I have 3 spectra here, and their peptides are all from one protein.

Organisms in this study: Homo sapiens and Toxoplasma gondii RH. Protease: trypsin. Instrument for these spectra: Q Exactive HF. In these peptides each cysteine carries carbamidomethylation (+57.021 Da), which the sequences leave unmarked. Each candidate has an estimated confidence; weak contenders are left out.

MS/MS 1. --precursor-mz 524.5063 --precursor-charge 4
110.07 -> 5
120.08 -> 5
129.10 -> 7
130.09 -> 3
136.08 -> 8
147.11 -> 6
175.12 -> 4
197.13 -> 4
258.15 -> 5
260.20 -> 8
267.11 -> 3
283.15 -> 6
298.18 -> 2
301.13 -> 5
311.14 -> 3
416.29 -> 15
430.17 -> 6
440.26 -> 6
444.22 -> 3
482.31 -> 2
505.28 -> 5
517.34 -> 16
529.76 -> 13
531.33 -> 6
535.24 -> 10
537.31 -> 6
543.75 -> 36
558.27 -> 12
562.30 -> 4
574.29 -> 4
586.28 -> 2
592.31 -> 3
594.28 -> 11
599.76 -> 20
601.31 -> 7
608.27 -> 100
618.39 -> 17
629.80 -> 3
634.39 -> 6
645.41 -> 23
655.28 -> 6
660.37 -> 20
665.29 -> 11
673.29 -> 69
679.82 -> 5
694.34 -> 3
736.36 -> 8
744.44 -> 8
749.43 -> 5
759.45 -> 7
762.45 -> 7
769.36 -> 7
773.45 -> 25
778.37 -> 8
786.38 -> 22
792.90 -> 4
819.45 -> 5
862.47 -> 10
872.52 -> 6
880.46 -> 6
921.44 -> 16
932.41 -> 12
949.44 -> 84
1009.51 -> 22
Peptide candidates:
1. TREGNDLYHEMMTTGVIK - 0.99
Matched peaks:
- immonium H, 110.07
- y1-H2O, 129.10
- y1-NH3, 130.09
- immonium Y, 136.08
- y1, 147.11
- internal TGV, 258.15
- y2, 260.20
- internal HE, 267.11
- internal YH, 301.13
- y4, 416.29
- internal YHE, 430.17
- b4, 444.22
- y5, 517.34
- b9-NH3(2+), 535.24
- b9(2+), 543.75
- b5, 558.27
- b10-NH3(2+), 599.76
- b10(2+), 608.27
- y6, 618.39
- b6-H2O, 655.28
- b6, 673.29
- y7, 749.43
- b7, 786.38
- y8, 880.46
- a8, 921.44
- b8-NH3, 932.41
- b8, 949.44
- y9, 1009.51

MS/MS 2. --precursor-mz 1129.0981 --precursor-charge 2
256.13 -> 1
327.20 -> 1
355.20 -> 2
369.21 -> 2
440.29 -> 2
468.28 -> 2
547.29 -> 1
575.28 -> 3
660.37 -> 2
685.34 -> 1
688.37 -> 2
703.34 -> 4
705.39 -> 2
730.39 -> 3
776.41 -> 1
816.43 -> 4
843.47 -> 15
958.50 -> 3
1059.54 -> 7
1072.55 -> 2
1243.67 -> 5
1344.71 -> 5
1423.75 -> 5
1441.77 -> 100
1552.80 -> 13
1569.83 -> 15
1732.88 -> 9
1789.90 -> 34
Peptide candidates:
1. IPSAVGYQPTLATDLGQLQER - 0.99
Matched peaks:
- internal PSA, 256.13
- internal PSAV, 355.20
- b4, 369.21
- a5, 440.29
- b5, 468.28
- internal PSAVGY, 575.28
- a7, 660.37
- b7, 688.37
- y6, 730.39
- y14-H2O(2+), 776.41
- b8, 816.43
- y7, 843.47
- y8, 958.50
- y9, 1059.54
- y20(2+), 1072.55
- y11, 1243.67
- y12, 1344.71
- y13-H2O, 1423.75
- y13, 1441.77
- y14-NH3, 1552.80
- y14, 1569.83
- y15, 1732.88
- y16, 1789.90

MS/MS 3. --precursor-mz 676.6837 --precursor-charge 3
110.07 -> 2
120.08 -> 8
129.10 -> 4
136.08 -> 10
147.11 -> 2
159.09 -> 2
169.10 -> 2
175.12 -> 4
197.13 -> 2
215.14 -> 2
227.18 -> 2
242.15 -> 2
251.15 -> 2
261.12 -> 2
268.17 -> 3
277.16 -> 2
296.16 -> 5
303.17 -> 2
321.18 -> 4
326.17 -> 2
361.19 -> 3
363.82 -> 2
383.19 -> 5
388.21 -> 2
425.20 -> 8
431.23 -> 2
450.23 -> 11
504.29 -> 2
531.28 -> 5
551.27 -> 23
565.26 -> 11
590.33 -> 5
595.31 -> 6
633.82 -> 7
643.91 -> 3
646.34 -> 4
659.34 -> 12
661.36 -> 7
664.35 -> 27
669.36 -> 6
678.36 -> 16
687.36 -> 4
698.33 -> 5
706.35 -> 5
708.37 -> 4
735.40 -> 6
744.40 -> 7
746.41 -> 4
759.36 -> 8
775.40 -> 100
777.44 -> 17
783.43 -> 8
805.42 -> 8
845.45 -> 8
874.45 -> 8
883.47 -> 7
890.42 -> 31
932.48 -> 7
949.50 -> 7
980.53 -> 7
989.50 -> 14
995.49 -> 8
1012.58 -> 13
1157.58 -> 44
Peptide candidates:
1. (pyro)-QIAELGIYPAVDPLDSTSR - 0.99
Matched peaks:
- immonium Y, 136.08
- internal PA, 169.10
- y1, 175.12
- a2, 197.13
- internal YP, 261.12
- a3, 268.17
- internal IY, 277.16
- b3, 296.16
- internal DPL, 326.17
- internal PAVD, 383.19
- y7(2+), 388.21
- b4, 425.20
- internal GIYP, 431.23
- y4, 450.23
- y5, 565.26
- b6, 595.31
- y13-H2O(2+), 708.37
- y7, 775.40
- y8, 890.42
- y9, 989.50
- y11, 1157.58

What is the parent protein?
ATP synthase subunit beta (BN1205_072870, A0A0F7UVN4, Toxoplasma gondii).

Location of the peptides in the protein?
TREGNDLYHEMMTTGVIK (261-278), IPSAVGYQPTLATDLGQLQER (354-374), QIAELGIYPAVDPLDSTSR (417-435).

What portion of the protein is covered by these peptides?
They cover 58 of 560 residues (10%).